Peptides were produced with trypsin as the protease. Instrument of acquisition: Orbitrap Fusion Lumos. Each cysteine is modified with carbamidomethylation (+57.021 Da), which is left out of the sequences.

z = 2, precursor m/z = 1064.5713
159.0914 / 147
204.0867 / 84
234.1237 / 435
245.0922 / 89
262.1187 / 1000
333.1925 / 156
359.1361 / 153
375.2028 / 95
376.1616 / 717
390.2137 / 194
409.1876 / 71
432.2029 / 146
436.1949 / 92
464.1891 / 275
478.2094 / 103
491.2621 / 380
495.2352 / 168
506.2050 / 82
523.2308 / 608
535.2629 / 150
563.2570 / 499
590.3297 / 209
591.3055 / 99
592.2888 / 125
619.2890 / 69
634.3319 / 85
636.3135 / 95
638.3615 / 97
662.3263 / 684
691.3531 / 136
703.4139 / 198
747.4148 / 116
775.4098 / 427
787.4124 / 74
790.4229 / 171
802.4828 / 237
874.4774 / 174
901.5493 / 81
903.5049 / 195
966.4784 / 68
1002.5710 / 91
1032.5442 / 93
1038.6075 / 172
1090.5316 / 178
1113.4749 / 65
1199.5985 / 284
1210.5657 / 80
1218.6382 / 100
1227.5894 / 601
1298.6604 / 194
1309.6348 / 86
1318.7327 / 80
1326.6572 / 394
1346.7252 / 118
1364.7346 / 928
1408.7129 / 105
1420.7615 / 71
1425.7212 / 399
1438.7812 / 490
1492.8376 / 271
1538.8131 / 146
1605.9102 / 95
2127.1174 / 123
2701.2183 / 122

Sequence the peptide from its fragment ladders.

The precursor ion at m/z 1064.5713 carries charge 2+, so its neutral mass is 2127.128 Da.

In the y series, reading runs from the C-terminus and begins at water plus a proton (19.018):
y2 333.1925: +314.1747 = a gap consistent with K + W
y3 390.2137: +57.0212 = G
y4 491.2621: +101.0484 = T
y5 590.3297: +99.0676 = V
y6 703.4139: +113.0842 = L/I
y7 802.4828: +99.0689 = V
y8 901.5493: +99.0665 = V
y9 1038.6075: +137.0582 = H
y ion 1364.7346: +326.1271 = maybe Y + Y
y ion 1492.8376: +128.1030 = K
y ion 1605.9102: +113.0726 = L/I
Last y ion to MH+: 522.23 = a stretch that the mass alone does not identify

Reading from the N-terminal end, the b series starts at a proton (1.007):
b2 262.1187: +261.1114 = a gap consistent with F + N
b3 376.1616: +114.0429 = N
b4 523.2308: +147.0692 = F
b5 636.3135: +113.0827 = L/I
b ion 1090.5316: +454.2181 = a stretch that the mass alone does not identify
b ion 1227.5894: +137.0578 = H
b ion 1326.6572: +99.0678 = V
b ion 1425.7212: +99.0640 = V
b ion 1538.8131: +113.0919 = L/I

Putting the steps together: <gap 261.1114>NFLK<gap 326.1271>HVVLVTG<gap 314.1747>. This is not a full sequence. L stands for leucine or isoleucine, which have the same mass.

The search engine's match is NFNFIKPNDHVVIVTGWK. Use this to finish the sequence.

Gap 261.1114 -> NF (261.111)
Gap 326.1271 -> PND (326.123)
Gap 314.1747 -> WK (314.174)
Its calculated mass is 2127.127 Da, and the precursor gives 2127.128.

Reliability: 0.99
Fragment annotation: 159.0914 is immonium W, 234.1237 is a2, 245.0922 is b2-NH3, 262.1187 is b2, 333.1925 is y2, 359.1361 is b3-NH3, 375.2028 is NFI internal, 376.1616 is b3, 390.2137 is y3, 409.1876 is FNF internal, 464.1891 is PNDH internal, 491.2621 is y4, 495.2352 is a4, 506.2050 is b4-NH3, 523.2308 is b4, 563.2570 is PNDHV internal, 590.3297 is y5, 619.2890 is b5-NH3, 636.3135 is b5, 662.3263 is PNDHVV internal, 703.4139 is y6, 802.4828 is y7, 901.5493 is y8, 1038.6075 is y9, 1090.5316 is b9, 1199.5985 is a10, 1210.5657 is b10-NH3, 1227.5894 is b10, 1298.6604 is a11, 1309.6348 is b11-NH3, 1326.6572 is b11, 1346.7252 is y12-H2O, 1364.7346 is y12, 1408.7129 is b12-NH3, 1425.7212 is b12, 1492.8376 is y13, 1538.8131 is b13, 1605.9102 is y14